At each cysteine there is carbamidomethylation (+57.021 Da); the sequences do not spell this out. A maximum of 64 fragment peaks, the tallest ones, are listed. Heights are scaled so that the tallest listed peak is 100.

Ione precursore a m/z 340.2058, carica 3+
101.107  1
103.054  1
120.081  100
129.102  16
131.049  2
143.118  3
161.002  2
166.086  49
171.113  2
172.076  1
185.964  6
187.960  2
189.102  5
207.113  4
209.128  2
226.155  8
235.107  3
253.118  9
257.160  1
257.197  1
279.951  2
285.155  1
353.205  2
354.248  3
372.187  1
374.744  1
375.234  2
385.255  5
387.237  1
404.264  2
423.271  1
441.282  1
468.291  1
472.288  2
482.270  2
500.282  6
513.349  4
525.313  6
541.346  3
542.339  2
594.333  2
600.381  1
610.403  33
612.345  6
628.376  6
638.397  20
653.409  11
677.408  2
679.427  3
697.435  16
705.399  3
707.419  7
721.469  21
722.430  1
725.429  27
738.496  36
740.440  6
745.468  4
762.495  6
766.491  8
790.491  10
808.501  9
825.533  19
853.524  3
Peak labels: y1 +F (166.09) | y2 +S (253.12) | b2 +KP (226.16) | b3 +K (354.25) | b7 (653.41) | b8 +I (766.49) | b9 +S (853.52) | y2-H2O (235.11) | b2-NH3 (209.13) | b8-H2O^2 (374.74) | b8-NH3^2 (375.23) | a1 (101.11) | a8 (738.50) | a9 (825.53) | int GGGI (285.16) | int PKKGG (468.29) | int PKKGGG (525.31) | F immonium (120.08)
Putative peptide: KPKKGGGISF (confidence 0.98)
Modified residues: none
Theoretical neutral mass: 1017.5971 Da
Share of listed intensity explained: 50%
Cleavages seen: 5 of 9
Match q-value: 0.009
Organism: Homo sapiens
Order not fixed by the main ion series: K1-P2, K4-G7

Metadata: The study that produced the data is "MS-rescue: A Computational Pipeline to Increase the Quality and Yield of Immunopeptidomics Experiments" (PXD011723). Sample origin: Homo sapiens. The sample: strain: Jurkat; material: cells; health: T-cell acute lymphoblastic leukemia; treatment: lysis with Triton X-100; dose: 0.113% (w/v); detergent concentration: high relative to critical micelle concentration; extract: HLA class I immunoprecipitation (W6/32); fraction: pooled odd fractions. Undigested sample; no protease applied. Instrument for these spectra: Orbitrap Fusion Lumos.